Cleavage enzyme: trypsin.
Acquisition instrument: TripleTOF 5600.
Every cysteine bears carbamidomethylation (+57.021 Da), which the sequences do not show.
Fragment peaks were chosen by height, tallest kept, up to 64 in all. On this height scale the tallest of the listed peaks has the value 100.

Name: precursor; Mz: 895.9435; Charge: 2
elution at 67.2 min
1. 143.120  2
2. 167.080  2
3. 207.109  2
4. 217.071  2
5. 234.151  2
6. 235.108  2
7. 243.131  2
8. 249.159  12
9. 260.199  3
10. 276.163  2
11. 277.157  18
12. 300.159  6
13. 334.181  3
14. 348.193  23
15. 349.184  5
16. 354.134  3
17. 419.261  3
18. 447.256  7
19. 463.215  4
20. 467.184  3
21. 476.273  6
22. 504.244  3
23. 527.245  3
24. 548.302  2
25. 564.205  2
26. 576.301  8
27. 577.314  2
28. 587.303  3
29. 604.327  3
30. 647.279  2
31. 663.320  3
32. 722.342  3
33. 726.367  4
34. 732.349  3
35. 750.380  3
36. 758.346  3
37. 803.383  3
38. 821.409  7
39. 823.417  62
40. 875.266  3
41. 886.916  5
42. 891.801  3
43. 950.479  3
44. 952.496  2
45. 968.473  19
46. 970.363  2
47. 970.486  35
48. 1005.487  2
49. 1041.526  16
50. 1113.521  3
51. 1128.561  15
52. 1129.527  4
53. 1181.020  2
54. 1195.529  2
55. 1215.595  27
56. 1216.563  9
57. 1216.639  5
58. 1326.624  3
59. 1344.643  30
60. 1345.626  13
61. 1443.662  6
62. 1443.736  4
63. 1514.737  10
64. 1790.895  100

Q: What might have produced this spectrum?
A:
- IYAVESSAFPSYSEIK (99%)

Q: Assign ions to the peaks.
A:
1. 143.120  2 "?"
2. 167.080  2 "?"
3. 207.109  2 "?"
4. 217.071  2 "?"
5. 234.151  2 "?"
6. 235.108  2 "int. YA"
7. 243.131  2 "?"
8. 249.159  12 "a2"
9. 260.199  3 "y2"
10. 276.163  2 "?"
11. 277.157  18 "b2"
12. 300.159  6 "?"
13. 334.181  3 "?"
14. 348.193  23 "b3"
15. 349.184  5 "?"
16. 354.134  3 "?"
17. 419.261  3 "?"
18. 447.256  7 "b4"
19. 463.215  4 "?"
20. 467.184  3 "?"
21. 476.273  6 "y4"
22. 504.244  3 "?"
23. 527.245  3 "?"
24. 548.302  2 "?"
25. 564.205  2 "?"
26. 576.301  8 "b5"
27. 577.314  2 "?"
28. 587.303  3 "?"
29. 604.327  3 "?"
30. 647.279  2 "?"
31. 663.320  3 "?"
32. 722.342  3 "y13^2+"
33. 726.367  4 "y6"
34. 732.349  3 "b7-18"
35. 750.380  3 "b7"
36. 758.346  3 "?"
37. 803.383  3 "b8-18"
38. 821.409  7 "b8"
39. 823.417  62 "y7"
40. 875.266  3 "?"
41. 886.916  5 "?"
42. 891.801  3 "?"
43. 950.479  3 "b9-18"
44. 952.496  2 "y8-18"
45. 968.473  19 "b9"
46. 970.363  2 "?"
47. 970.486  35 "y8"
48. 1005.487  2 "?"
49. 1041.526  16 "y9"
50. 1113.521  3 "?"
51. 1128.561  15 "y10"
52. 1129.527  4 "?"
53. 1181.020  2 "?"
54. 1195.529  2 "?"
55. 1215.595  27 "y11"
56. 1216.563  9 "?"
57. 1216.639  5 "?"
58. 1326.624  3 "y12-18"
59. 1344.643  30 "y12"
60. 1345.626  13 "?"
61. 1443.662  6 "?"
62. 1443.736  4 "?"
63. 1514.737  10 "y14"
64. 1790.895  100 "precursor"

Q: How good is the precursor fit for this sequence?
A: The m/z calculates to 895.9460, so the error is -2.8 ppm.

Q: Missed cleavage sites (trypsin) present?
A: Zero.